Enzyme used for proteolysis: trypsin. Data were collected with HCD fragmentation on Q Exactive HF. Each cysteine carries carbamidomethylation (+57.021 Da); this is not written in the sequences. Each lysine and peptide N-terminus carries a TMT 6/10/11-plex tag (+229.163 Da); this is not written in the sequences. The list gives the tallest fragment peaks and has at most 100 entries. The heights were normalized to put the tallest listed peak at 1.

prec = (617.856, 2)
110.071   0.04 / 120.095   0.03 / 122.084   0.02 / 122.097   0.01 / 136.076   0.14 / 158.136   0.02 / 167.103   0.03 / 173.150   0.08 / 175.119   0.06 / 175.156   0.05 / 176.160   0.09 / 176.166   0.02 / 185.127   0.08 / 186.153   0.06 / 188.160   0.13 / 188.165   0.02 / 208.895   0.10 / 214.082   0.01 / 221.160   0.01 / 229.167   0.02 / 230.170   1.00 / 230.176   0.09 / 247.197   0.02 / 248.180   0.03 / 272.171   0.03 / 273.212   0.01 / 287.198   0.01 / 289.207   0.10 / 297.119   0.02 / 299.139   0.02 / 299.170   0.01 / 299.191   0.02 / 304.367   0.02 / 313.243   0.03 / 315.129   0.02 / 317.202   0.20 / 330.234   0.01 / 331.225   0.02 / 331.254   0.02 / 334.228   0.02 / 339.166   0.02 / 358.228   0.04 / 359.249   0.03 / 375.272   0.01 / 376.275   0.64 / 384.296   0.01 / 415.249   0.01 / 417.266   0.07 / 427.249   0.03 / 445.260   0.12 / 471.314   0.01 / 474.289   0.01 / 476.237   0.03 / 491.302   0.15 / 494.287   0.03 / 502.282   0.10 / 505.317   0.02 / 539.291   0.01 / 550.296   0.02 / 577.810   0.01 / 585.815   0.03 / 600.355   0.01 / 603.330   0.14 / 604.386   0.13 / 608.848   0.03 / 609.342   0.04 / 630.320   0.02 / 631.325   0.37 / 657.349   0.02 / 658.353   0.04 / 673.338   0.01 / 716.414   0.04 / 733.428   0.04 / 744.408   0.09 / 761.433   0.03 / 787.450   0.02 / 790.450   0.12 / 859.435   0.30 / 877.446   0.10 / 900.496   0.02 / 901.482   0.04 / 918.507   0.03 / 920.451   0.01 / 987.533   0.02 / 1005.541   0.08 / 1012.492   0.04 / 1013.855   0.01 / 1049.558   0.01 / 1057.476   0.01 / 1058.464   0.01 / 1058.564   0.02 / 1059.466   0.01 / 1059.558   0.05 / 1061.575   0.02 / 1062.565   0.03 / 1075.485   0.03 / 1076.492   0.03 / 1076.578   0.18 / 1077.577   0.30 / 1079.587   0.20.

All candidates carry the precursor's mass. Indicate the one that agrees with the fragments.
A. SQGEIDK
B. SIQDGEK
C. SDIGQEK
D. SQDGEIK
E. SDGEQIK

SQGEIDK, option A.

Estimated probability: 99%
Ion assignments: [(376.28, "y1"), (491.30, "y2"), (604.39, "y3"), (733.43, "y4"), (790.45, "y5"), (918.51, "y6"), (317.20, "b1"), (445.26, "b2"), (502.28, "b3"), (631.33, "b4"), (744.41, "b5"), (859.44, "b6"), (359.25, "y1-NH3"), (900.50, "y6-H2O"), (901.48, "y6-NH3"), (427.25, "b2-H2O"), (289.21, "a1"), (417.27, "a2"), (474.29, "a3"), (603.33, "a4"), (716.41, "a5"), (608.85, "prec-H2O 2+"), (609.34, "prec-NH3 2+"), (297.12, "QGE-H2O internal"), (315.13, "QGE internal"), (230.17, "whole tag")]